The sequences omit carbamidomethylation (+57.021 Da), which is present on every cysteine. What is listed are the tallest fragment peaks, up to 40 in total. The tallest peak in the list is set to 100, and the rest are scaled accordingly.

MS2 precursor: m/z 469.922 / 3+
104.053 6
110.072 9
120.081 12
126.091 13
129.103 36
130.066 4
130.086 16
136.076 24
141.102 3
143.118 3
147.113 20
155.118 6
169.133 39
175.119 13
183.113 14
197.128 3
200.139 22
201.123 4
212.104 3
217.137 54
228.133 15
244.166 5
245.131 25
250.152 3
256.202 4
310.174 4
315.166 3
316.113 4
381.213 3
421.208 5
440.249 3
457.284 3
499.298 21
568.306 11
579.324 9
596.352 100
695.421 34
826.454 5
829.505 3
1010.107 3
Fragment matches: 129.103 y1-H2O | 130.086 y1-NH3 | 136.076 imm. Y | 147.113 y1 | 200.139 a2 | 228.133 b2 | 310.174 y2 | 381.213 y3
Best candidate: INLNSLKDEAYK (probable, 90%)
Elemental formula: C62H102N16O21
Monoisotopic mass: 1406.7405 Da
Matched intensity: 24%
Cleavages seen: 4 of 11
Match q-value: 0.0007
Measured neutral mass: 1406.744 Da
Residues the ladder does not order: I1-N2, L3-E9

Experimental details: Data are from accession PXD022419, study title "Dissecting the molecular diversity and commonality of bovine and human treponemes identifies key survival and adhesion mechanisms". Sample conditions: material: cell pellet. The proteins underwent trypsin digestion. Measured on Q Exactive.